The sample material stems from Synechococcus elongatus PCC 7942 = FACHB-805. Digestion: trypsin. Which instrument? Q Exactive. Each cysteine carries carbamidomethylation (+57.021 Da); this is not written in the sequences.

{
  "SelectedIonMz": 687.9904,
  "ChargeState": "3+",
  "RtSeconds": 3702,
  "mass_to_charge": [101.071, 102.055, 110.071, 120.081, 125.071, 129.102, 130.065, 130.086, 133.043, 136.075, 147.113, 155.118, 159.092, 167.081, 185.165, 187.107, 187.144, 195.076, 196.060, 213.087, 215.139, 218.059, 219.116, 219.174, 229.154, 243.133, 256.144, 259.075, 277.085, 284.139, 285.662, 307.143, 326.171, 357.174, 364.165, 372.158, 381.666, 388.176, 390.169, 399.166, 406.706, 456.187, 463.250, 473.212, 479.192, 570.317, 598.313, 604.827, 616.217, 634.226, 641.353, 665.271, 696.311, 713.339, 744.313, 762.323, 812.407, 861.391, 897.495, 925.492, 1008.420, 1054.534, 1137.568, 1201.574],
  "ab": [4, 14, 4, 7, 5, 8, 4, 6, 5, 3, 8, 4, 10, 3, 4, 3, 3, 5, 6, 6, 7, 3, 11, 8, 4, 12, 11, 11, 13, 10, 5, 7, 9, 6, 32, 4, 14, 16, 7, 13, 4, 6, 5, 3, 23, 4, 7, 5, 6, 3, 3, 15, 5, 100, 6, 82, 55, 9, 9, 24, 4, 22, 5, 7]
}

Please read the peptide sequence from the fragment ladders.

Neutral mass 2060.949 Da (precursor m/z 687.9904, 3+).

y ladder, read from the C-terminal end, beginning with water plus a proton (19.018):
y1 147.113: +128.095 = K
y2 307.143: +160.030 = C(+57.02)
y3 364.165: +57.022 = G
y4 479.192: +115.027 = D
y5 665.271: +186.079 = W
y6 762.323: +97.052 = P
y7 861.391: +99.068 = V
y8 1008.420: +147.029 = M(+15.99)
The last y ion falls 1053.54 short of MH+, which corresponds to an unread stretch

b series read N-terminus first; origin at a proton (1.007):
b? 388.176: +387.169 = an unread stretch
b? 598.313: +210.137 = a gap that fits L/I + P (order open)
b? 713.339: +115.026 = D
b? 812.407: +99.068 = V
b? 925.492: +113.085 = L/I
b? 1054.534: +129.042 = E
b? 1201.574: +147.040 = M(+15.99)

The steps fix <gap 387.169><gap 210.137>DVLEM(+15.99)VPWDGCK, where a mass stands for residues that they leave open. L = Leu or Ile.

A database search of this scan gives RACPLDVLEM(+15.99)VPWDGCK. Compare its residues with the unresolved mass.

387.169 = RAC(+57.02) (calculated 387.169)
210.137 = PL (calculated 210.137)
Calculated mass 2060.948 Da; observed 2060.949 Da.

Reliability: almost certain
Fragment annotation:
y1 147.113
y2 307.143
y3 364.165
y4 479.192
y5 665.271
y6 762.323
y6++ 381.666
y7 861.391
y8 1008.420
b3 388.176
b5 598.313
b6 713.339
b6++ 357.174
b7 812.407
b7++ 406.706
b8 925.492
b8++ 463.250
b9 1054.534
b10 1201.574
y1-H2O 129.102
y1-NH3 130.086
y6-H2O 744.313
b6-NH3 696.311
b10-CH4SO 1137.568
a5 570.317
a8 897.495
int LE-CO 215.139
int GC 218.059
int LE 243.133
int PW-CO 256.144
int EM(+15.99)-H2O 259.075
int EM(+15.99) 277.085
int PW 284.139
int PLD 326.171
int LEM(+15.99)-H2O 372.158
int LEM(+15.99) 390.169
int PWD 399.166
int PWDG 456.187
int PWDGC 616.217
imm. E 102.055
imm. C(cam) 133.043
imm. W 159.092